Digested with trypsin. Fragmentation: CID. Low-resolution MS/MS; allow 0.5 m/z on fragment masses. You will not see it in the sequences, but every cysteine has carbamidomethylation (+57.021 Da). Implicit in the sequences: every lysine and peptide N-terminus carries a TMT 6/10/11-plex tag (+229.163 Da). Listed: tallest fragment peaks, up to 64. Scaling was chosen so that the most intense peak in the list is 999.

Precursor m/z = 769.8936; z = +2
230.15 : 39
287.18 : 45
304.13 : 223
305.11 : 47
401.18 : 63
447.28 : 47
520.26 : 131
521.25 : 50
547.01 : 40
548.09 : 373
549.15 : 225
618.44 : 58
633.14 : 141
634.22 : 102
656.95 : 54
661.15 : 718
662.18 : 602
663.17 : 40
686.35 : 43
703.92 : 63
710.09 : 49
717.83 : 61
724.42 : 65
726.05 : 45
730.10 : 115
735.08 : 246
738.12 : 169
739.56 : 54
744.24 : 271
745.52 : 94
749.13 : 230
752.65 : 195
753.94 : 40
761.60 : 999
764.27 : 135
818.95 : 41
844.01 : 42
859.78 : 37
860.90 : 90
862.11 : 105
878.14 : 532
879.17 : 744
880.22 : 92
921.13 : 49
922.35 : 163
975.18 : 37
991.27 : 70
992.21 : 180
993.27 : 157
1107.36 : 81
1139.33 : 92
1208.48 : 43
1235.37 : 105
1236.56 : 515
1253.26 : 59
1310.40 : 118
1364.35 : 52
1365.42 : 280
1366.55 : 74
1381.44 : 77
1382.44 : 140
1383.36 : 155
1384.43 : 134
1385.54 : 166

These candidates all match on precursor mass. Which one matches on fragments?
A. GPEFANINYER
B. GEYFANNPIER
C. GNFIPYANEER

It is C, GNFIPYANEER.

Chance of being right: 99%
Ion assignments: y(2) 304.13, y(4) 547.01, y(7) 878.14, y(8) 991.27, b(2) 401.18, b(3) 548.09, b(4) 661.15, b(6) 921.13, b(7) 992.21, b(9) 1235.37, b(10) 1364.35, y(6)-17 764.27, b(7)-17 975.18, a(3) 520.26, a(4) 633.14, prec-17^2+ 761.60